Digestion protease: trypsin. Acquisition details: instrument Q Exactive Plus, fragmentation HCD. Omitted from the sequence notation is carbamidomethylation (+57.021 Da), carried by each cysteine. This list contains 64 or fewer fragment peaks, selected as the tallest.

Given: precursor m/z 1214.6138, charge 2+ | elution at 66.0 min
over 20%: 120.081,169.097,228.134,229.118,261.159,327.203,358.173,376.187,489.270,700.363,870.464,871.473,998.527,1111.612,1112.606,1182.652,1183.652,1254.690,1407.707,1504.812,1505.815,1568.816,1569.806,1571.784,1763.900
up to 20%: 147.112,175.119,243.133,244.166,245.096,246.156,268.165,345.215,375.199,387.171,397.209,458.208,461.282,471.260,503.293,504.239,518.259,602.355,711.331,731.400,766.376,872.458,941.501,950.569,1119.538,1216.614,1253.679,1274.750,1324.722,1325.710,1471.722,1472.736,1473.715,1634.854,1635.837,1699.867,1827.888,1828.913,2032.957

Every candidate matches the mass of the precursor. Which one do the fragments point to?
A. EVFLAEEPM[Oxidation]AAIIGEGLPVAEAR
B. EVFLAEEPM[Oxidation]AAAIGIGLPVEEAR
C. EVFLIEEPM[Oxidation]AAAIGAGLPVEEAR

Candidate C: EVFLIEEPM[Oxidation]AAAIGAGLPVEEAR. Compare the matched b and y ions: 10 for A, 9 for B and 18 for C.

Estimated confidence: 90%
Marked peaks: 175.119: y1 | 246.156: y2 | 375.199: y3 | 504.239: y4 | 700.363: y6 | 870.464: y8 | 941.501: y9 | 998.527: y10 | 1111.612: y11 | 1182.652: y12 | 1253.679: y13 | 1324.722: y14 | 1568.816: y16 | 229.118: b2 | 376.187: b3 | 489.270: b4 | 602.355: b5 | 731.400: b6 | 1504.812: y16-CH4SO | 358.173: b3-H2O | 471.260: b4-H2O | 243.133: int IE | 245.096: int PM[Oxidation] | 261.159: int FL | 268.165: int GLP | 327.203: int AAAI | 387.171: int PM[Oxidation]AA | 458.208: int PM[Oxidation]AAA | 120.081: Imm-F | 871.473: y8 iso1 | 1112.606: y11 iso1 | 1183.652: y12 iso1